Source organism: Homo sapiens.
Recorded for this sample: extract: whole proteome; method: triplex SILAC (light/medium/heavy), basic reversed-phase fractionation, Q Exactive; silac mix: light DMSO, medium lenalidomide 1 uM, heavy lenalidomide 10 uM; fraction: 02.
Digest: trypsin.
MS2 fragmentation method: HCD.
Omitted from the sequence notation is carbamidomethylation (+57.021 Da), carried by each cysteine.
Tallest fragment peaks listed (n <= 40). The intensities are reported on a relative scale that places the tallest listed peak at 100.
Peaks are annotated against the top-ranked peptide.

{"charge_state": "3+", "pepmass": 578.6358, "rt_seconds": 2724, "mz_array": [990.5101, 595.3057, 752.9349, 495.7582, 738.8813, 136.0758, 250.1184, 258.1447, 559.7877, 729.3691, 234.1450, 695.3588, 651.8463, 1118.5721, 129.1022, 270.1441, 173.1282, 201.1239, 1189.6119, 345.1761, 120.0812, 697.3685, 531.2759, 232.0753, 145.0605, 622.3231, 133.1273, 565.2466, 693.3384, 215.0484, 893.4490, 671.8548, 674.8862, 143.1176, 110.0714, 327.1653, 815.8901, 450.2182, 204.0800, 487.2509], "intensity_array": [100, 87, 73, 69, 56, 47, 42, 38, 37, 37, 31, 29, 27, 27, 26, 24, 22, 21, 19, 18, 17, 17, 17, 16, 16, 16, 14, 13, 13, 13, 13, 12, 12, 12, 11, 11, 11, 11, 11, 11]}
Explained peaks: 234.1450 is y(2) +SK, 450.2182 is y(4) +SE, 565.2466 is y(5) +D, 693.3384 is y(6) +K, 893.4490 is y(8) +SL, 990.5101 is y(9) +P, 495.7582 is y(9)^2, 531.2759 is y(10)^2 +A, 1118.5721 is y(11) +G, 559.7877 is y(11)^2, 1189.6119 is y(12) +A, 595.3057 is y(12)^2, 651.8463 is y(13)^2 +L, 695.3588 is y(14)^2 +S, 738.8813 is y(15)^2 +S, 145.0605 is b(2) +SG, 258.1447 is b(3) +L, 345.1761 is b(4) +S, 129.1022 is y(1)-H2O, 327.1653 is b(4)-H2O, 173.1282 is int LS-CO, 201.1239 is int LS
Match: SGLSSLAGAPSLKDSESK, near certain
Modifications: none
Formula: C72H124N20O29
Calculated monoisotopic mass: 1732.8843 Da
Precursor mass error: +0.7 ppm
Explained intensity: 64%
Measured neutral mass: 1732.886 Da
Order taken from the database: S1-G2, S11-L12, S15-E16, S17-K18